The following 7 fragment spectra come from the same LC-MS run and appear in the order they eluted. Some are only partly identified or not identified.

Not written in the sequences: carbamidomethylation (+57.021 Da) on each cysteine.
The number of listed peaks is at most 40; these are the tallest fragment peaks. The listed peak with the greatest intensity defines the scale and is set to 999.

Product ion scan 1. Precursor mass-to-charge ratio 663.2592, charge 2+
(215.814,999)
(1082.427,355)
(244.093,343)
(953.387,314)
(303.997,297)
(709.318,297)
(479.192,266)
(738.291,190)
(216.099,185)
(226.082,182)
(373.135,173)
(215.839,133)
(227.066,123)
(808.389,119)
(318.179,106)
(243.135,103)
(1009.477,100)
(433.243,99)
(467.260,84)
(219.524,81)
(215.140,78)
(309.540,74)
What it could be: {"NEESQCVCGN(+0.98)K": 0.85}
Modified residues: deamidation on N10 | Organism: Bos taurus | Residues whose order the peaks leave open: N1-E2, S4-Q5, C6-V7, C8-K11
Peak labels:
a2 216.099
b2-H2O 226.082
b2-NH3 227.066
b2 244.093
b3 373.135
y4 479.192
y6 738.291
y8 953.387
y9 1082.427

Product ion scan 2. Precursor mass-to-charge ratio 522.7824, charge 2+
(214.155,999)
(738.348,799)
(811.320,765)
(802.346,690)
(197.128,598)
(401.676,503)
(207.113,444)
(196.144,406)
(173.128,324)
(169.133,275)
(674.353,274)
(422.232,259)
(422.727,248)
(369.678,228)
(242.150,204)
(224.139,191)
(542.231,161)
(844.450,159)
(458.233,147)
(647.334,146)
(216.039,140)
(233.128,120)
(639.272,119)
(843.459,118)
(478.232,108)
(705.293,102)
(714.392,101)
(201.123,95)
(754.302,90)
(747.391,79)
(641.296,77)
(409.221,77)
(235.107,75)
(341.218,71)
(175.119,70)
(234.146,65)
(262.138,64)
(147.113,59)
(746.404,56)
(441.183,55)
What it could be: {"TVPVEAVN(+0.98)SK": 0.30}
Peak labels:
y1 147.113
a2 173.128
b2 201.123
y2 234.146
y8++ 422.727
y7 747.391
y8 844.450

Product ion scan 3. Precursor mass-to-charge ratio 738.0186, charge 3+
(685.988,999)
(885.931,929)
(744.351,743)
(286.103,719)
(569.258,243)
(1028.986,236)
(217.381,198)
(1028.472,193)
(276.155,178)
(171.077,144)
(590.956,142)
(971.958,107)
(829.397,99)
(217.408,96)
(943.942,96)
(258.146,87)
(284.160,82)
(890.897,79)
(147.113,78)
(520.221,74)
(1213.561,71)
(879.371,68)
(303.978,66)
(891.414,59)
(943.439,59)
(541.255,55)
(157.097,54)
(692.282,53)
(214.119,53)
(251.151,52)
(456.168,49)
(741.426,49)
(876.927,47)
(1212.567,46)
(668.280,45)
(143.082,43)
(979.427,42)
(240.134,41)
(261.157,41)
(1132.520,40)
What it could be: {"GVP(+15.99)GDP(+15.99)GLPGRP(+15.99)GTTIGDEDEK": 0.20, "GVP(+15.99)GDP(+15.99)GLP(+15.99)GRPGTTIGDEDEK": 0.20}
The peaks do not settle the modification site.
Peak labels, taking the likeliest candidate:
internal-P(+15.99)G-CO 143.082
y1 147.113
b2 157.097
internal-P(+15.99)G 171.077
y2-H2O 258.146
y2 276.155
internal-P(+15.99)GL 284.160
internal-P(+15.99)GD 286.103
y4 520.221
internal-P(+15.99)GDP(+15.99)GL 569.258
y20+++ 685.988
y6 692.282
y14++ 744.351
y16++ 829.397
y17-H2O++ 876.927
y17++ 885.931
y18++ 943.439
y18++ iso1 943.942
y19++ 971.958
y20++ 1028.472

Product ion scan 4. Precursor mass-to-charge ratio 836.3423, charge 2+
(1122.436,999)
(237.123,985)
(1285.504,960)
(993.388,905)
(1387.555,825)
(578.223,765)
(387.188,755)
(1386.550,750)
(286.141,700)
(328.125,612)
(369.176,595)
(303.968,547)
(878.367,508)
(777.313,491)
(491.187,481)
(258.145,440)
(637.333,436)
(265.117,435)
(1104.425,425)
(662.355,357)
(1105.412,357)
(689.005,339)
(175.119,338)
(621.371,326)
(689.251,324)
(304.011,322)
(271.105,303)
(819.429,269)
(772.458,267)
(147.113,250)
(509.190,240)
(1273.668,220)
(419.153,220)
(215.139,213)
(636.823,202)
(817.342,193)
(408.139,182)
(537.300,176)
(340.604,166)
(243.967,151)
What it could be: {"DGITYEDTAQSYGHD": 0.99}
Modified residues: none | Organism: Bos taurus | Residues whose order the peaks leave open: D1-I3, A9-Q10, H14-D15
Peak labels:
internal-IT 215.139
internal-TY-CO 237.123
a3 258.145
internal-TY 265.117
y2 271.105
b3 286.141
y3 328.125
b4-H2O 369.176
b4 387.188
internal-YED 408.139
y4 491.187
internal-TYED 509.190
y5 578.223
y6-NH3 689.251
y7 777.313
y8 878.367
y9 993.388
y10-H2O 1104.425
y10-NH3 1105.412
y10 1122.436
y11 1285.504
y12 1386.550
y12 iso1 1387.555

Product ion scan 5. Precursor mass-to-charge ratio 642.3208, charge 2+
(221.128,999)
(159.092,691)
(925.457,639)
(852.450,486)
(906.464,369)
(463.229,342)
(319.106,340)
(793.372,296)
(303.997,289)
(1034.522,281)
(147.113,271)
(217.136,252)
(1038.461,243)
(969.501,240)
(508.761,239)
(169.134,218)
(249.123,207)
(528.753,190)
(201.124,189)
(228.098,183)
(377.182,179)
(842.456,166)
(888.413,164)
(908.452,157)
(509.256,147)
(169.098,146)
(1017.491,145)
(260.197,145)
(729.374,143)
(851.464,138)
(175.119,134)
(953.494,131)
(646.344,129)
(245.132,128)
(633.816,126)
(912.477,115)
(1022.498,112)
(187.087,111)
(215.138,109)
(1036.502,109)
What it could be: {"TFQIM(+15.99)QEELK with an M+1 precursor": 0.99}
Modified residues: oxidation on M5 | Organism: Bos taurus | Residues whose order the peaks leave open: T1-F2, Q6-E8
Peak labels:
y1 147.113
a2 221.128
b2 249.123
y2 260.197
b3 377.182
y8-H2O++ 508.761
y8-NH3++ 509.256
y5 646.344
y6-CH4SO 729.374
y6 793.372
y7-CH4SO 842.456
y7 906.464
y8-NH3 1017.491
y8 1034.522

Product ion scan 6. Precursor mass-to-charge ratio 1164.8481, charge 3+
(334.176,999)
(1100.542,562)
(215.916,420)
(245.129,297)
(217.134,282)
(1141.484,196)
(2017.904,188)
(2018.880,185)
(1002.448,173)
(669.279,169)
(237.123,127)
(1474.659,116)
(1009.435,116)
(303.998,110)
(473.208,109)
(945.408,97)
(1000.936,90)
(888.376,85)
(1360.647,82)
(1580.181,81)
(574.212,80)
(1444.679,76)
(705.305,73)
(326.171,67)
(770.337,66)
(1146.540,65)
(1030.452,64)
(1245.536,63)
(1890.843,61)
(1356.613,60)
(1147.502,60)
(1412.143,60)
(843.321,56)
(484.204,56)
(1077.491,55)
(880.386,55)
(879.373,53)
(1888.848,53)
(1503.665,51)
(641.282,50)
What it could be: {"TGGEGGDGPDVREEFASNIEPVEM(+15.99)PEAGEGQPFA with an M+1 precursor": 0.45, "TGGEGGDGPDVREEFASNIEP(+15.99)VEMPEAGEGQPFA with an M+1 precursor": 0.15}
The peaks do not settle the modification site.
Peak labels, taking the likeliest candidate:
y2 237.123
internal-EPV 326.171
y3 334.176
internal-PVEM(+15.99) 473.208
internal-PEAGE 484.204
b7 574.212
b10 843.321
b18-H2O++ 879.373
b18++ 888.376
b20-NH3++ 1000.936
y10 1002.448
b20++ 1009.435
b24++ 1245.536
y14 1474.659
b19 1888.848
b20 2017.904

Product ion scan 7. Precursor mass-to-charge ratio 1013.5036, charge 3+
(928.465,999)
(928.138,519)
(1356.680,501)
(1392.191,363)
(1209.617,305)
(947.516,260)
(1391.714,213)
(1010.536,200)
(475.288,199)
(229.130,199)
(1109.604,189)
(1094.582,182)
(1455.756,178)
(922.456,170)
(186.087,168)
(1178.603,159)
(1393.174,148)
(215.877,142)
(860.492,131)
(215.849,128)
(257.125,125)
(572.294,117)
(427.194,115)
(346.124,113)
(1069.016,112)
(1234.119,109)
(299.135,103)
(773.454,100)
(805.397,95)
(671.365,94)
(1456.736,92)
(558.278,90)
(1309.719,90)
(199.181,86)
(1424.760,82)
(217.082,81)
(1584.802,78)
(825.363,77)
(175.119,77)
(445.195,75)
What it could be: {"GAGAP(+15.99)GQQGQTFQQELDTVVNTQHEILR": 0.40}
Peak labels:
y1 175.119
b3 186.087
a4 229.130
b4 257.125
internal-P(+15.99)GQ 299.135
b6 427.194
y8 1010.536
y9 1109.604
y20++ 1178.603
y21-NH3++ 1234.119
y11 1309.719
y24++ 1391.714
y12 1424.760

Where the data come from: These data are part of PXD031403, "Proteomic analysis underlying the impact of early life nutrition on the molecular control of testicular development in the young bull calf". The biological source of the sample is Bos taurus. Holstein bull calves were fed a high or moderate plane of nutrition for the first 12 weeks of life. Testes parenchyma proteomes were compared to see how early life nutrition affects testicular development. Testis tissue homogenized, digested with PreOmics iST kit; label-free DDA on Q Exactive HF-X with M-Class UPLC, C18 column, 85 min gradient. Sample conditions: material: testes parenchyma. Digestion of the proteins employed trypsin. Fragment ions were generated by HCD.